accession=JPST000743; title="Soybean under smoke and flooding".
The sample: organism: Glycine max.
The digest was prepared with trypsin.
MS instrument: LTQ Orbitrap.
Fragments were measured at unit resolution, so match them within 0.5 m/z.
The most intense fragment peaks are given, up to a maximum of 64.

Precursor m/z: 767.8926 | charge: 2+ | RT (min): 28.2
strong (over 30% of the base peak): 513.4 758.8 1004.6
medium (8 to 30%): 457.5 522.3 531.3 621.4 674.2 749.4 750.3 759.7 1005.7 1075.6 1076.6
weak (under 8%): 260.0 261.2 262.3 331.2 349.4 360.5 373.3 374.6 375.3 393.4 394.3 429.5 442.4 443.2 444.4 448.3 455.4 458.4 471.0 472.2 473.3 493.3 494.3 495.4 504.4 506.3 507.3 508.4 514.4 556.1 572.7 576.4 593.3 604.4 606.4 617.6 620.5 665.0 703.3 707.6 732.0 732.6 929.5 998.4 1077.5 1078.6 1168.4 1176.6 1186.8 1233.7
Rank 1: MGLGTAPEATSAVTTK, near certain
Molecular formula: C64H111N17O24S
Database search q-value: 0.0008
Fragment assignments: y3 at 349.4 | b5-H2O at 442.4 | y4 at 448.3 | b6-H2O at 513.4 | b6-H2O+i at 514.4 | b6 at 531.3 | y6 at 606.4 | y14(2+) at 674.2 | y7 at 707.6 | precursor-H2O(2+) at 758.8 | b10 at 929.5 | b11-H2O at 998.4 | y10 at 1004.6 | y10+i at 1005.7 | y11 at 1075.6 | y11+i at 1076.6 | y12 at 1176.6 | y13 at 1233.7